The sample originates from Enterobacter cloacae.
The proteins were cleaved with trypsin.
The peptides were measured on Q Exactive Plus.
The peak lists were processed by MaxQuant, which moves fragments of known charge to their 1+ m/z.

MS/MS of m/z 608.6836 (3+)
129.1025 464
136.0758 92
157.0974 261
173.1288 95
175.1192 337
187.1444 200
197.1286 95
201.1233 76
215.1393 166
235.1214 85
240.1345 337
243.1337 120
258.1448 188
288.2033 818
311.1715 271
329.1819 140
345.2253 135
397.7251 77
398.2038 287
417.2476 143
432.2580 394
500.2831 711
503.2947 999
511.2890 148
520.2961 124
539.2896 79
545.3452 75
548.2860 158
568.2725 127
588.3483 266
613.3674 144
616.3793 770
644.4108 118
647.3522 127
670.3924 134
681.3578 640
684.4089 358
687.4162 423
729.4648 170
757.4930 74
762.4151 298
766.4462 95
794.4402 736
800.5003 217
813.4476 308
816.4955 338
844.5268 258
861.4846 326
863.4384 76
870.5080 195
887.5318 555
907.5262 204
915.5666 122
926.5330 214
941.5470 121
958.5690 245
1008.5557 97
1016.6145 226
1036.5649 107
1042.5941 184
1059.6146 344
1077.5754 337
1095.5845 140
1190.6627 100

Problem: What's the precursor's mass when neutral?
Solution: M = (m/z − 1.00728) × 3 = 1823.029 Da.

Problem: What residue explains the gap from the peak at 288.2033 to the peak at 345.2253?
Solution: With a residue mass of 57.0215, glycine (G) matches the gap of 57.0220.

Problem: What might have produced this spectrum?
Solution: TLPHAIEVFSLLASGLR (99%)

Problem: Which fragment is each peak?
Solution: 175.1192 [y1] | 187.1444 [a2] | 197.1286 [b2-H2O] | 215.1393 [b2] | 240.1345 [int(SGL-H2O)] | 258.1448 [int(SGL)] | 288.2033 [y2] | 329.1819 [int(LASG)] | 345.2253 [y3] | 432.2580 [y4] | 503.2947 [y5] | 539.2896 [b10-H2O 2+] | 548.2860 [int(PHAIE)] | 616.3793 [y6] | 647.3522 [int(PHAIEV)] | 729.4648 [y7] | 762.4151 [b7] | 816.4955 [y8] | 861.4846 [b8] | 1008.5557 [b9] | 1077.5754 [b10-H2O] | 1095.5845 [b10] | 1190.6627 [b11-H2O]

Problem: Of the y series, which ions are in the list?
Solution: y1, y2, y3, y4, y5, y6, y7 and y8.

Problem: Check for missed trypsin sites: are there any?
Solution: Count: 0.

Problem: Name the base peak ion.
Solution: The ion y5 gives the peak at m/z 503.2947; it corresponds to the last 5 residues (ASGLR), charge 1+.